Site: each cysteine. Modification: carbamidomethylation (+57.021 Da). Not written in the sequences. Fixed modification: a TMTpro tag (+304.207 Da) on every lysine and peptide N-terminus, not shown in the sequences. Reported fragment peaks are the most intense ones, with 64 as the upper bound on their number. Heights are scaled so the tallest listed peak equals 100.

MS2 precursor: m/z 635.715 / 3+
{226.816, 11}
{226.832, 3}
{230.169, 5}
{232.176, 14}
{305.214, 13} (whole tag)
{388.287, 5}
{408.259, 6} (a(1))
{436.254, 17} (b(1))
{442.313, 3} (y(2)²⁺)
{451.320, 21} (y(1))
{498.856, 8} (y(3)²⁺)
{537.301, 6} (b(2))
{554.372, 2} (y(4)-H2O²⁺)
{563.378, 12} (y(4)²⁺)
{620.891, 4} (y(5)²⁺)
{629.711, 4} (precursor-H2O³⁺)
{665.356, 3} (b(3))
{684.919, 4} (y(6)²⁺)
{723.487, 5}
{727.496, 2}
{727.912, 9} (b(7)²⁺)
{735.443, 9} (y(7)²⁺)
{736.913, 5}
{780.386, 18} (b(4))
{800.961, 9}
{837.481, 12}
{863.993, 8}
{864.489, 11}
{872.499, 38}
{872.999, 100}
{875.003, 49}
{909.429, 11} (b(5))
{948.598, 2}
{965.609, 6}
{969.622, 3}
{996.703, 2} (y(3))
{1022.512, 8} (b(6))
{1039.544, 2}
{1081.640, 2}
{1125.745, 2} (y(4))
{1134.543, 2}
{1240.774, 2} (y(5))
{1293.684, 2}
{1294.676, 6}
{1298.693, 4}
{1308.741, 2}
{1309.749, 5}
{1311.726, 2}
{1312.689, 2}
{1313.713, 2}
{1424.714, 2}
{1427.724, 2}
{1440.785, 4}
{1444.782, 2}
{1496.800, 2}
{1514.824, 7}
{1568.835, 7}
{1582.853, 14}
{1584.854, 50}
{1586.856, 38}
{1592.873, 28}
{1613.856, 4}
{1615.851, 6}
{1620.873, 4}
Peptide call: MTQDELKK [near certain, 99%]
Molecular formula: C65[13C]21H148N14[15N]6O24S; Calculated monoisotopic mass: 1904.1223 Da; Share of listed intensity explained: 25%; Stretches of unproven order: none

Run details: The enzyme used for digestion was trypsin. The instrument used was Orbitrap Fusion Lumos.